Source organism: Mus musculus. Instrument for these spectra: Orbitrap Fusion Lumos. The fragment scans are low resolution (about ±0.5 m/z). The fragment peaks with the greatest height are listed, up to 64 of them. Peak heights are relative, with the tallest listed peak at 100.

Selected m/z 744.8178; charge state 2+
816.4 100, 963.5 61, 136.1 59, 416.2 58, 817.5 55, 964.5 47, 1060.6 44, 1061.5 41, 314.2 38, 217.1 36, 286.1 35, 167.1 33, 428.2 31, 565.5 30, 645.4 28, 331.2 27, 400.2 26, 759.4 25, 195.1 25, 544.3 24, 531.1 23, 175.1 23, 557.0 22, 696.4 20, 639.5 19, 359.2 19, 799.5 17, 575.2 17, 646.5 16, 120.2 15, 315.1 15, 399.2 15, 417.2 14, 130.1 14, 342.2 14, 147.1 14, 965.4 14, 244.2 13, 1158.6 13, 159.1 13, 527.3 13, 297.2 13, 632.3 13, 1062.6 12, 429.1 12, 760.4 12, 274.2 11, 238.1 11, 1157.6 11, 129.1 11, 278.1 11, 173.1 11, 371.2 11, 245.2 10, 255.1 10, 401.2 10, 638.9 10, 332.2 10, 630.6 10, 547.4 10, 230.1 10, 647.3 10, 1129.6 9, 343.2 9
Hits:
1) GGFS[+79.9663]PFGNTQGPSR (prob. 0.99)
Modified residues: phosphorylation on S4
Calculated monoisotopic mass: 1487.6195 Da
Share of listed intensity explained: 52%
Protein's organism: Mus musculus
Precursor neutral mass: 1487.621 Da
Stretches of unproven order: G1-S4, P12-S13
Marked peaks:
y8	816.4
y9	963.5
y4	416.2
y8 13C	817.5
y9 13C	964.5
y10	1060.6
b5-H3PO4	428.2
y11-H3PO4^2	565.5
y6	645.4
b4-H3PO4	331.2
y7	759.4
y5	544.3
y1	175.1
y3	359.2
b6-H3PO4	575.2
Imm-F	120.2
y4-NH3	399.2
y4 13C	417.2
y3-NH3	342.2
b3-H2O or y2-H2O	244.2
y5-NH3	527.3
b7-H3PO4	632.3
b4	429.1
y7 13C	760.4
y12-H3PO4^2	638.9
b12-H3PO4 or y11-H3PO4	1129.6